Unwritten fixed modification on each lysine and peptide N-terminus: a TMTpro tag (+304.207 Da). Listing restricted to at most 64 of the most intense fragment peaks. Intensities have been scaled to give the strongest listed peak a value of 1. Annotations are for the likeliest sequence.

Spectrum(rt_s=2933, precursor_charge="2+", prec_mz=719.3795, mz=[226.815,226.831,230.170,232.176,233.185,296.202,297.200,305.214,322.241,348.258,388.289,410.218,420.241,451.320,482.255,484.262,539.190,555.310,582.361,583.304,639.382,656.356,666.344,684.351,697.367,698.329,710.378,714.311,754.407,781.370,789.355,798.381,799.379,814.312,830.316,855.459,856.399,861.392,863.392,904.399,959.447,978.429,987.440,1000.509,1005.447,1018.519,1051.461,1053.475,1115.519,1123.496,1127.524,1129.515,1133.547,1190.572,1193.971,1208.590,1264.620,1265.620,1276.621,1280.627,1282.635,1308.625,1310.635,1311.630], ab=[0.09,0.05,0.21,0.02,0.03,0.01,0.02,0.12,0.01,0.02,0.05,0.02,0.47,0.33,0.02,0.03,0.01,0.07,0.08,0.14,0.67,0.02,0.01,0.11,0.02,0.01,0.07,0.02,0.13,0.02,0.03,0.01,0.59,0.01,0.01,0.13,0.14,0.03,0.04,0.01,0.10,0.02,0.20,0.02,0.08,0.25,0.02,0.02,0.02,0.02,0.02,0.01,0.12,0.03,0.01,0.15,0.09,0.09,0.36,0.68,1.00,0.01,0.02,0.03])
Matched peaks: 451.320 = y1+ +K; 582.361 = y2+ +M; 639.382 = y3+ +G; 754.407 = y4+ +D; 855.459 = y5+ +T; 1018.519 = y6+ +Y; 420.241 = b1+ +D; 583.304 = b2+ +Y; 684.351 = b3+ +T; 799.379 = b4+ +D; 856.399 = b5+ +G; 987.440 = b6+ +M; 1000.509 = y6-H2O+; 666.344 = b3-H2O+; 781.370 = b4-H2O+; 555.310 = a2+; 656.356 = a3+; 959.447 = a6+; 710.378 = prec-H2O++; 305.214 = tag ion
Ranked matches: {"DYTDGMK": "99%"}
Molecular formula: C50[13C]14H102N10[15N]4O20S | Mass error: -1.5 ppm | Bond coverage: 6 of 6 | Precursor neutral mass: 1436.744 Da

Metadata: Digestion: trypsin. The instrument used was Orbitrap Fusion Lumos.